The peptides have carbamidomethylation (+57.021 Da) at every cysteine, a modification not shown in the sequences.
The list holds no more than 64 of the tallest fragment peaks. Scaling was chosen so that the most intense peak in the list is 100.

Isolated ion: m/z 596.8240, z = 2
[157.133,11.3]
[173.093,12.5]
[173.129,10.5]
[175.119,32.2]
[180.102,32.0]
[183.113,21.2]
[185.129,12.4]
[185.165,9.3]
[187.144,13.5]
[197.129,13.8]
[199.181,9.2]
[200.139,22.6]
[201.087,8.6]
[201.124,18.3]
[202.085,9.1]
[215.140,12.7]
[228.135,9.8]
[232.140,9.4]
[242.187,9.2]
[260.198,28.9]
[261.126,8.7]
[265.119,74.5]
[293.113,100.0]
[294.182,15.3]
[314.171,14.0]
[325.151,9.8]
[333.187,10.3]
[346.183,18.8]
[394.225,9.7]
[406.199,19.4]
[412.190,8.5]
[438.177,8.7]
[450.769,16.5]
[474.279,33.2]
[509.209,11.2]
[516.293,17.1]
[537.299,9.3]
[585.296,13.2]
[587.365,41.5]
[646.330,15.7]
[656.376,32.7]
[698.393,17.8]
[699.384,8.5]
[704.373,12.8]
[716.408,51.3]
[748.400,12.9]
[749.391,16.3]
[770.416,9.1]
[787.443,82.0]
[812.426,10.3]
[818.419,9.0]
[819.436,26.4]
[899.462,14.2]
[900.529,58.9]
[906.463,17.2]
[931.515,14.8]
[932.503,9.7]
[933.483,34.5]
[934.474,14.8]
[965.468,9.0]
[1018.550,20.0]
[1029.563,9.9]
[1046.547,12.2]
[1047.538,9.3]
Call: YELAELKNGR - 0.99
Elemental formula: C52H85N15O17
Calculated mass: 1191.6248 Da
Error: +7.3 ppm
Explained intensity: 53%
Backbone bonds with an ion: 9 of 9
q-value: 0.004
Observed mass: 1191.633 Da
Residues whose order the peaks leave open: none
Annotation:
[157.133,11.3] int(LA-CO)
[173.093,12.5] int(AE-CO)
[173.129,10.5] ?
[175.119,32.2] y1
[180.102,32.0] ?
[183.113,21.2] ?
[185.129,12.4] int(LA)
[185.165,9.3] ?
[187.144,13.5] ?
[197.129,13.8] ?
[199.181,9.2] ?
[200.139,22.6] ?
[201.087,8.6] int(AE)
[201.124,18.3] ?
[202.085,9.1] ?
[215.140,12.7] ?
[228.135,9.8] ?
[232.140,9.4] y2
[242.187,9.2] int(LK)
[260.198,28.9] ?
[261.126,8.7] ?
[265.119,74.5] a2
[293.113,100.0] b2
[294.182,15.3] y5^2+
[314.171,14.0] int(ELA)
[325.151,9.8] ?
[333.187,10.3] ?
[346.183,18.8] y3
[394.225,9.7] y7^2+
[406.199,19.4] b3
[412.190,8.5] ?
[438.177,8.7] ?
[450.769,16.5] y8^2+
[474.279,33.2] y4
[509.209,11.2] ?
[516.293,17.1] ?
[537.299,9.3] ?
[585.296,13.2] ?
[587.365,41.5] y5
[646.330,15.7] ?
[656.376,32.7] ?
[698.393,17.8] y6-H2O
[699.384,8.5] y6-NH3
[704.373,12.8] ?
[716.408,51.3] y6
[748.400,12.9] ?
[749.391,16.3] ?
[770.416,9.1] y7-NH3
[787.443,82.0] y7
[812.426,10.3] ?
[818.419,9.0] ?
[819.436,26.4] ?
[899.462,14.2] ?
[900.529,58.9] y8
[906.463,17.2] ?
[931.515,14.8] ?
[932.503,9.7] ?
[933.483,34.5] ?
[934.474,14.8] ?
[965.468,9.0] ?
[1018.550,20.0] ?
[1029.563,9.9] y9
[1046.547,12.2] ?
[1047.538,9.3] ?

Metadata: Enzyme: trypsin. The peptides were measured on Q Exactive.